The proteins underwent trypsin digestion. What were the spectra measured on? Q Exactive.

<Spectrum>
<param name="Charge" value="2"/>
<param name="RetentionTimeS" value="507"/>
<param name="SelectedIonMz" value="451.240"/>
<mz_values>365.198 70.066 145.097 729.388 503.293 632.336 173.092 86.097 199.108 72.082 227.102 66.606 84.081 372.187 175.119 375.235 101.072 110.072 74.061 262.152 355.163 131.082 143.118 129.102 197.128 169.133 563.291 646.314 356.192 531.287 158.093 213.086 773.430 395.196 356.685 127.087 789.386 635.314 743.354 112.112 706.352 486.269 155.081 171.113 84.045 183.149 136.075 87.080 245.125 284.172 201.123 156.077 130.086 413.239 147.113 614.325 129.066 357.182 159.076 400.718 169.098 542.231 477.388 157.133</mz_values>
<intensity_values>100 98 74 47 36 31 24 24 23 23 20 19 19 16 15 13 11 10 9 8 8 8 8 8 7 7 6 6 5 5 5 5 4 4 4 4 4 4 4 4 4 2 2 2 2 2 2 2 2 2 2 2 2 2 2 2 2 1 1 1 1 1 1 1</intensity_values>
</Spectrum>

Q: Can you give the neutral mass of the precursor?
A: Multiplying (m/z − 1.00728) by 2 gives a neutral mass of 900.465 Da.

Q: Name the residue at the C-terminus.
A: R, that is, arginine.

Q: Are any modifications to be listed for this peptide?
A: No, none.

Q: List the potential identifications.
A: TAPEQLSR
Chance of being right: 0.99

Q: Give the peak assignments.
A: 175.12 [y1], 262.15 [y2], 375.24 [y3], 503.29 [y4], 632.34 [y5], 729.39 [y6], 365.20 [y6++], 400.72 [y7++], 173.09 [b2], 158.09 [y1-NH3], 245.13 [y2-NH3], 486.27 [y4-NH3], 614.33 [y5-H2O], 356.19 [y6-H2O++], 356.69 [y6-NH3++], 155.08 [b2-H2O], 74.06 [a1], 145.10 [a2], 169.10 [int(AP)], 199.11 [int(PE-CO)], 201.12 [int(LS)], 227.10 [int(PE)], 355.16 [int(PEQ)], 70.07 [P immonium], 84.05 [E-H2O immonium], 86.10 [L/I immonium], 101.07 [Q immonium]

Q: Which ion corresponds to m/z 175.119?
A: Identity of m/z 175.119: y1 - the last residue (R), charge 1+.

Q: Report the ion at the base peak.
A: m/z: 365.198 | Ion: y6++ | Description: the last 6 residues (PEQLSR), charge 2+